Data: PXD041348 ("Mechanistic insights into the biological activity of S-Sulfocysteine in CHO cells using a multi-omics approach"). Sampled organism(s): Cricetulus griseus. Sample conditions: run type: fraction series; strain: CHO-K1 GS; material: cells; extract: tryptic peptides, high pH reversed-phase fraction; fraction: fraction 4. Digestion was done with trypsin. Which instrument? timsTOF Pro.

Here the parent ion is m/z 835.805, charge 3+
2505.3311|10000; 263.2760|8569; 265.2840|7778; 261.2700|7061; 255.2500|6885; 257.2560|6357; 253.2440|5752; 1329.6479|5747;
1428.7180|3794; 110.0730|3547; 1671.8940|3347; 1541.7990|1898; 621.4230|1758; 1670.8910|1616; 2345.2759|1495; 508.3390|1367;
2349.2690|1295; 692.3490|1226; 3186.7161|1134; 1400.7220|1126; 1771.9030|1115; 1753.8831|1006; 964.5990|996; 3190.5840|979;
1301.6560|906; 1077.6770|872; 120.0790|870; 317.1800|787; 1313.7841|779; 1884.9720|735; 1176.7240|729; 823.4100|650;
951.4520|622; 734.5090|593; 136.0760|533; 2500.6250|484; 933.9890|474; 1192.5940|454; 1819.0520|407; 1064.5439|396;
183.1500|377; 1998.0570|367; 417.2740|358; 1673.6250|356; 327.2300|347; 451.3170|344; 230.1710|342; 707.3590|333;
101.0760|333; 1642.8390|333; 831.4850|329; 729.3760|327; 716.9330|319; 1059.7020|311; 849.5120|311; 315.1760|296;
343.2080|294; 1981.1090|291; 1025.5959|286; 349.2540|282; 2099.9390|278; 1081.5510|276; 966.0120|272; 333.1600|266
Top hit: [+304.2071]-GTNDMQLQHVIETLIGK[+304.2071] (99%)
PTMs: a TMTpro tag on the N-terminus and a TMTpro tag on K17 | Calculated mass: 2504.3918 Da | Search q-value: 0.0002 | Protein match: T-complex protein 1 subunit epsilon (Cct5, G3H7K5) | Position in protein: 497-513 | Stretches of unproven order: G1-D4, M5-Q6, E12-T13
Assignments:
ion	m/z
y1	451.3170
y2	508.3390
y3	621.4230
y4	734.5090
y6	964.5990
y7	1077.6770
b4	692.3490
b6	951.4520
b7	1064.5439
b8	1192.5940
b9	1329.6479
b10	1428.7180
b11	1541.7990
b13	1771.9030
b14	1884.9720
b15	1998.0570
b13-H2O	1753.8831
b14-H2O++	933.9890
a9	1301.6560
a10	1400.7220
Imm-H	110.0730